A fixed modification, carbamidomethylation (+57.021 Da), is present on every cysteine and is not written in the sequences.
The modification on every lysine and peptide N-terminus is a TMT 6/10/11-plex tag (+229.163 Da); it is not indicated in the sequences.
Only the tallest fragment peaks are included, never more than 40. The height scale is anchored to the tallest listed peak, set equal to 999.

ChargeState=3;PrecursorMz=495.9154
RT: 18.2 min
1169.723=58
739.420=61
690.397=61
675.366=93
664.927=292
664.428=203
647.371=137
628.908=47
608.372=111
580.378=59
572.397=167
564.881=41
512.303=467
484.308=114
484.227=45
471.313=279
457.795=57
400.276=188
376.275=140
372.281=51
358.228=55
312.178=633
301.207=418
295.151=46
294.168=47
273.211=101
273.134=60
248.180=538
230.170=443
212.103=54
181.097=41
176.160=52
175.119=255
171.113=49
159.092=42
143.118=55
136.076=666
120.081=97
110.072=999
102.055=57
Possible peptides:
* APNYPTEGN(deam)HR	firm
Molecular formula: C61[13C]4H97N18[15N]O21
Explained intensity: 62%
Backbone bonds with an ion: 6 of 10
From protein: NIF3-like protein 1 (NIF3L1, Q9GZT8)
Organism: Homo sapiens
Assignments:
E immonium: 102.06
H immonium: 110.07
Y immonium: 136.08
y1: 175.12
PN internal: 212.10
whole tag: 230.17
a1: 273.21
y2-H2O: 294.17
y2-NH3: 295.15
b1: 301.21
y2: 312.18
y4: 484.23
a3: 484.31
b3: 512.30
a4: 647.37
b4: 675.37

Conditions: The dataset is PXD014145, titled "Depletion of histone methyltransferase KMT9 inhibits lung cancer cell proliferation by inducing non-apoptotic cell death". Sample source (organism): Homo sapiens. Sample conditions: strain: A549; material: cells; time: 3 days after transfection; medium: DMEM with 10% fetal calf serum; mixed conditions: siControl and siKMT9alpha knock-down, 4 replicates each. Digestion protease: trypsin. Which instrument and fragmentation? Q Exactive and HCD.